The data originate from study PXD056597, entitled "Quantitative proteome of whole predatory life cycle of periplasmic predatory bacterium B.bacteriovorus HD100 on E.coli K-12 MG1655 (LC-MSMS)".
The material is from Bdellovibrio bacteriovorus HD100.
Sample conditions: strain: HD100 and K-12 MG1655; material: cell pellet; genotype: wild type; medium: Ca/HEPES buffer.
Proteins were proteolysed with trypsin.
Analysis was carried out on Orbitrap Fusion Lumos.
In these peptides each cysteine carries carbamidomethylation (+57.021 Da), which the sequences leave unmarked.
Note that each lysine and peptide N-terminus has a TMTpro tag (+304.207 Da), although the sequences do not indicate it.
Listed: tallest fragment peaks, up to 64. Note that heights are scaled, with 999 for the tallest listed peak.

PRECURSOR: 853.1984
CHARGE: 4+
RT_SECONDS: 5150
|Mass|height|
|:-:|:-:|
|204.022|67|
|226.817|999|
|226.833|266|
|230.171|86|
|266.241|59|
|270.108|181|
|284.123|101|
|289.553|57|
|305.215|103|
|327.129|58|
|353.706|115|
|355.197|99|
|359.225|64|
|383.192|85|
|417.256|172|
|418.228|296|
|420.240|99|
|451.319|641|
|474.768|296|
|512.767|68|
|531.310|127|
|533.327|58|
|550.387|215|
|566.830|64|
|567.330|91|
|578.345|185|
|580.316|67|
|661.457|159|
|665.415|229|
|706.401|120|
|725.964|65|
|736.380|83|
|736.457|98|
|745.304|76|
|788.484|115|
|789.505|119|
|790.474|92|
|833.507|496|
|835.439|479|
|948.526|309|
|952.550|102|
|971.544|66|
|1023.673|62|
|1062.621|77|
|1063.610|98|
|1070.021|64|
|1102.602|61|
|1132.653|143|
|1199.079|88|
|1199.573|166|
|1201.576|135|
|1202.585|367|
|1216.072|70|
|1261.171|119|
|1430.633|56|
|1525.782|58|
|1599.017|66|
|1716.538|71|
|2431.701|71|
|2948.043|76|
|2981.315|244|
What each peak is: internal PDG (270.108); internal DPA (284.123); tag ion (305.215); internal NPD (327.129); internal PDGI (383.192); y5++ (417.256); y1 (451.319); y6++ (474.768); y2 (550.387); b3 (578.345); y9++ (580.316); y3 (665.415); b4 (706.401); y4 (736.457); y5 (833.507); b5 (835.439); b6 (948.526); y8 (1102.602); b8 (1132.653)
Candidate: SSVQEILAYNPDGIMLTNGPGDPADVK (confidence 99%)
Explained intensity: 43% | Protein's organism: Bdellovibrio bacteriovorus | Observed mass: 3408.764 Da